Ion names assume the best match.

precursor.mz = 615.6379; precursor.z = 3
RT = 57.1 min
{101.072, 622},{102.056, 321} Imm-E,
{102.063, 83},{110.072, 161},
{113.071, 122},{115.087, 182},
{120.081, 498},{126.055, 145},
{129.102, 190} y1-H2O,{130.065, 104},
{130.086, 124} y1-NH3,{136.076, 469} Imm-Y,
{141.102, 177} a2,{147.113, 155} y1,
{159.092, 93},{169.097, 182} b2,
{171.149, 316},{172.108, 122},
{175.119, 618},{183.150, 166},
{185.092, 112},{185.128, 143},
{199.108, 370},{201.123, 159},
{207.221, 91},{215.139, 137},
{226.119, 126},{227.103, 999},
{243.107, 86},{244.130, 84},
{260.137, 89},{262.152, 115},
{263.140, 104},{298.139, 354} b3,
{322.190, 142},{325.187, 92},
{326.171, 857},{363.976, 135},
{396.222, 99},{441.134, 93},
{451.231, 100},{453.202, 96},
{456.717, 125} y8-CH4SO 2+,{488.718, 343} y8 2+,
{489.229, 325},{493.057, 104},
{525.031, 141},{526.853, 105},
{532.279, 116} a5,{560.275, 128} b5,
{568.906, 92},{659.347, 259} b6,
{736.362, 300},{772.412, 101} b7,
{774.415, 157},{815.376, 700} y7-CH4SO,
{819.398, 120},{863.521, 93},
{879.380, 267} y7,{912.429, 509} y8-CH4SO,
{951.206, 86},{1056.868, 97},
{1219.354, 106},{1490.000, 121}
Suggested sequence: APQ[Deamidated]VYVLPPPEEEM[Oxidation]TK - 98%
Monoisotopic mass: 1843.8914 Da; Matched intensity: 33%; Cleavages seen: 8 of 15; Order not shown by the fragments: A1-P2, V4-Y5, P10-T15

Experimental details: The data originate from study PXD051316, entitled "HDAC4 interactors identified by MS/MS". The sample was sourced from Homo sapiens. Sample conditions: strain: SK-LMS-1; material: cell lysate; genotype: HDAC4-GFP expression; treatment: HDAC4-GFP pull-down (GFP-Trap beads); extract: immunoprecipitate, in-gel trypsin digest; method: nano LC-MS/MS, Top20 data-dependent acquisition. Peptides were generated by digestion with trypsin. Spectra were acquired by HCD fragmentation.